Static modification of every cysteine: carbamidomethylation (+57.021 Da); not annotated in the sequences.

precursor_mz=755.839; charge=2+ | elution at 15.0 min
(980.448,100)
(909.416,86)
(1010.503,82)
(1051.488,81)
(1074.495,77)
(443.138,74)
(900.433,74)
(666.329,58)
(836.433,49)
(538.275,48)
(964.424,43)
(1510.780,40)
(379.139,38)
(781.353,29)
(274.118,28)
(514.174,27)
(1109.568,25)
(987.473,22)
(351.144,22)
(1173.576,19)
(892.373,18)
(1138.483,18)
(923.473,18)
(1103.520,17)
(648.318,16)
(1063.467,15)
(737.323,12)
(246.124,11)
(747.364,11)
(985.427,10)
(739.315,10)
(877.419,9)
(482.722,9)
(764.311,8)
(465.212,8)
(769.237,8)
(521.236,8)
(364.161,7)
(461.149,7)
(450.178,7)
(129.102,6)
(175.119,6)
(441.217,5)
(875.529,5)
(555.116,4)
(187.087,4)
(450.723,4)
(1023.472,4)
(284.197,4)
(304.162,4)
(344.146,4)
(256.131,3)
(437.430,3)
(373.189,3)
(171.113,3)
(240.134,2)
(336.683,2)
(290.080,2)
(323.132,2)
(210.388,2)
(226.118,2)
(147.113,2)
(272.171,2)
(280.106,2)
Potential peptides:
  SWVSSPQQAM[Oxidation]AM[Oxidation]R, 90%
Modified residues: oxidation on M10 and oxidation on M12; Bonds covered: 6 of 12; Organism: Chlamydomonas reinhardtii; Neutral mass: 1509.663 Da; Residues whose order the peaks leave open: S1-W2, P6-Q7, A9-M12
Fragment matches: y10-CH4SO = 1074.495 | b8 = 900.433 | y8 = 964.424 | b2 = 274.118 | y9-CH4SO = 987.473 | y11-CH4SO = 1173.576 | y10 = 1138.483 | a2 = 246.124 | y6 = 739.315 | y8 2+ = 482.722 | y1 = 175.119 | y8-CH4SO 2+ = 450.723 | b3 = 373.189

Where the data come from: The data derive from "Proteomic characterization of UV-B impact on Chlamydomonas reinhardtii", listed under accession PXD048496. Species of origin: Chlamydomonas reinhardtii. Recorded for this sample: material: cells, membrane-enriched pellet; treatment: control (UV-B blocked); time: 16 h; medium: High Salt Medium. Proteolysis was carried out with trypsin. MS/MS acquired on Q Exactive HF.